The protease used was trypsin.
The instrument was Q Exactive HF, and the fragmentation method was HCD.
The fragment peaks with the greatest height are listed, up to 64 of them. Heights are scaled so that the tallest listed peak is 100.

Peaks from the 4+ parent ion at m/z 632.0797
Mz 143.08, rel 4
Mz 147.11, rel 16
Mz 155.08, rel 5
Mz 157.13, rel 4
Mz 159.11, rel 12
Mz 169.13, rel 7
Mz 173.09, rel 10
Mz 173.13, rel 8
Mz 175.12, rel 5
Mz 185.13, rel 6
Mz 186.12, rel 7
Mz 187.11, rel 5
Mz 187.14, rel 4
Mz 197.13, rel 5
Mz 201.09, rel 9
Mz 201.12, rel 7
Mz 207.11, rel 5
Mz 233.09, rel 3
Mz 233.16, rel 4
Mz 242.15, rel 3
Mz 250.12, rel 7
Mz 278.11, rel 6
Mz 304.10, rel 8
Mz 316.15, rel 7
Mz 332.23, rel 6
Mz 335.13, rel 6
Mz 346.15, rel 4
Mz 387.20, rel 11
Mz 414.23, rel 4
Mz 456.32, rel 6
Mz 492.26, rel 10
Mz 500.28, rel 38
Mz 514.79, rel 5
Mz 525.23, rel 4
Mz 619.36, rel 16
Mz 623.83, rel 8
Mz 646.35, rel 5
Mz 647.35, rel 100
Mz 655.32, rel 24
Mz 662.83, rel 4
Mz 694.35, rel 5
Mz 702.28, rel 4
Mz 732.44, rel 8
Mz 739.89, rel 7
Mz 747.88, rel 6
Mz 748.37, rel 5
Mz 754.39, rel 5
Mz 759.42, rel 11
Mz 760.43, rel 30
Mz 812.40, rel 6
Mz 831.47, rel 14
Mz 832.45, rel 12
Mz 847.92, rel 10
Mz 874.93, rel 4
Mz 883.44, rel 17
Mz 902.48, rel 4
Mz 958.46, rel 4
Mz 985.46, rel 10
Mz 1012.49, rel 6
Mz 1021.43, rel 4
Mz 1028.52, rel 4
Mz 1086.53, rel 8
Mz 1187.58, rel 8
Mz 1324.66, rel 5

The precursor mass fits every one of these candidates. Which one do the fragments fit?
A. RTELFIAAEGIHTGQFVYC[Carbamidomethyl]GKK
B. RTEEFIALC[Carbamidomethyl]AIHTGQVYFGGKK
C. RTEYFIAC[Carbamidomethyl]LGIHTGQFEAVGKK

A

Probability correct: 99%
Explained peaks:
143.08	internal AA
147.11	y1
157.13	internal IA-CO
173.09	internal AE-CO
185.13	internal IA
186.12	internal GK
201.09	internal AE
332.23	y3
346.15	internal C[Carbamidomethyl]GK
387.20	b3
492.26	y4
500.28	b4
619.36	a5
647.35	b5
655.32	y5
662.83	y11^2
732.44	a6
739.89	b14-H2O^2
747.88	y13^2
754.39	y6
760.43	b6
812.40	y14^2
831.47	b7
847.92	y15^2
874.93	y16-NH3^2
883.44	y16^2
1012.49	y8-NH3
1086.53	y9
1187.58	y10
1324.66	y11